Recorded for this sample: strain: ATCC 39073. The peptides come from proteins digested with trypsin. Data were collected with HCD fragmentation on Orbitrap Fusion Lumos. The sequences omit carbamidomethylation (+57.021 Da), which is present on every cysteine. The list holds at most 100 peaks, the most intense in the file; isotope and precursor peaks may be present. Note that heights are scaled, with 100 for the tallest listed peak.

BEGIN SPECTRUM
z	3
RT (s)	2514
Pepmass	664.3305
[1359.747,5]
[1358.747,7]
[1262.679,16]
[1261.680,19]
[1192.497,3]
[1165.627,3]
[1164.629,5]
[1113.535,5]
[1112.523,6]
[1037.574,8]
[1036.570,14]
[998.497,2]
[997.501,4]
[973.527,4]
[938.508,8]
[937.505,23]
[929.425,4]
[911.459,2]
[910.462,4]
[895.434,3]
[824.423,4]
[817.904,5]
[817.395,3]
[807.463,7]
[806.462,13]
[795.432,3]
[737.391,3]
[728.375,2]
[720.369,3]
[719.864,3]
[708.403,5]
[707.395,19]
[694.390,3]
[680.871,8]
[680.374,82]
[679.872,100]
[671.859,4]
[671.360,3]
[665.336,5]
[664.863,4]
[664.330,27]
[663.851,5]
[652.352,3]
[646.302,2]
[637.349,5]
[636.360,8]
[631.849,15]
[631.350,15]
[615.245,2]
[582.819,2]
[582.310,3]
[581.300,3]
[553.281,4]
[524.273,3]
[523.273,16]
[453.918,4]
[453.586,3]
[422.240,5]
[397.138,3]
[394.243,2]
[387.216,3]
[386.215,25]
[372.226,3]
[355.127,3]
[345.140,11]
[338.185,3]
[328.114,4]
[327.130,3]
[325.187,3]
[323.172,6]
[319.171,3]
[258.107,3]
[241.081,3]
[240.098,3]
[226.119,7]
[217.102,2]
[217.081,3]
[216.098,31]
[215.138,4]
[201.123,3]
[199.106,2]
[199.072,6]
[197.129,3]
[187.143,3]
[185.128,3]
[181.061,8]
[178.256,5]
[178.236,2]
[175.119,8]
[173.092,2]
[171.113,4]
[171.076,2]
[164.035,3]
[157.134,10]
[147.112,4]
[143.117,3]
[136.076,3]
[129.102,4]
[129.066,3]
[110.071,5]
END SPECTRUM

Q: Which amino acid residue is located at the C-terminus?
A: Arginine (R).

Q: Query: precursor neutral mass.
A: Neutral mass: 1989.970 Da; formula: (m/z − 1.00728) × 3.

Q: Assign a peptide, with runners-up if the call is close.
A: SQESSNPPQVMVALHPNR, 0.99

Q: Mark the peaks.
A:
679.872 y12++
680.374 y12++ M+1
216.098 b2
664.330 p+++
386.215 y3
937.505 y8
707.395 y6
1261.680 y11
523.273 y4
1262.679 y11 M+1
631.350 y11++
631.849 y11++ M+1
1036.570 y9
806.462 y7
345.140 b3
157.134 int AL-CO
938.508 y8 M+1
1037.574 y9 M+1
680.871 y12++ M+2
175.119 y1
636.360 y5
226.119 int PQ
807.463 y7 M+1
1358.747 y12
323.172 int PPQ
199.072 b2-NH3
1164.629 y10
708.403 y6 M+1
422.240 int PPQV
110.071 imm H
1359.747 y12 M+1
328.114 b3-NH3
671.859 y12-NH3++ M+1
171.113 int VA
553.281 int PPQVM
258.107 int QE
185.128 int AL
387.216 y3 M+1
671.360 y12-NH3++
524.273 y4 M+1
240.098 int QE-H2O
325.187 int PQV
652.352 int PPQVMV
327.130 b3-H2O
143.117 int VA-CO
217.081 int ES
1165.627 y10 M+1
217.102 b2 M+1
728.375 y13-NH3++
615.245 b6-H2O

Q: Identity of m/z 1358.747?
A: m/z 1358.747 is assigned as y12, that is, the last 12 residues (PPQVMVALHPNR), charge 1+.

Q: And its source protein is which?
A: Flavin reductase-like, FMN-binding protein (Moth_2205, Q2RGE5), residues 37 to 54 (other genes whose proteins hold it: 1).

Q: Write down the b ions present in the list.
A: b2 and b3.